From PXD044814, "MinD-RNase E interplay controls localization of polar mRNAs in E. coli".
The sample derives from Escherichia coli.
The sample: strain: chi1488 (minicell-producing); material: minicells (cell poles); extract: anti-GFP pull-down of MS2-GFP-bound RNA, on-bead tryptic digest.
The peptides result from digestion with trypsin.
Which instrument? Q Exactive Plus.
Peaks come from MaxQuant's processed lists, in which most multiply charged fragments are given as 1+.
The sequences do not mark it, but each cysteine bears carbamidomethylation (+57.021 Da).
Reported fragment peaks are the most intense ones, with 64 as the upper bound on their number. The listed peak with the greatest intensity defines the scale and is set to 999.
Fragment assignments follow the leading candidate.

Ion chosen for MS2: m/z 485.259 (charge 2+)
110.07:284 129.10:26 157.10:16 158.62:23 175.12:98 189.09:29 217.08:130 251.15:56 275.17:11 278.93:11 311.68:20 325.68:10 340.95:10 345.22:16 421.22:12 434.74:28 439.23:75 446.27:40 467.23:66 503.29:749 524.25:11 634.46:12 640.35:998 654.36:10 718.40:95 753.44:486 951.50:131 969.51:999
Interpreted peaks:
175.12: y1 +R
345.22: y3 +AV
446.27: y4 +T
503.29: y5 +G
640.35: y6 +H
753.44: y7 +L
434.74: y8^2+ +D
217.08: b2 +TD
467.23: b4 +LH
524.25: b5 +G
311.68: y6-H2O^2+
189.09: a2
439.23: a4
969.51: p
251.15: LH internal
110.07: imm(H)
Suggested sequence: TDLHGTAVR (prob. 0.99)
Modified residues: none
Monoisotopic mass: 968.5039 Da
Cleavages seen: 7 of 8
From protein: NADP-dependent 3-hydroxy acid dehydrogenase YdfG (ydfG, Q8X505)
Position in protein: 163-171
Species: Escherichia coli
Observed mass: 968.503 Da
Order not fixed by the main ion series: A7-V8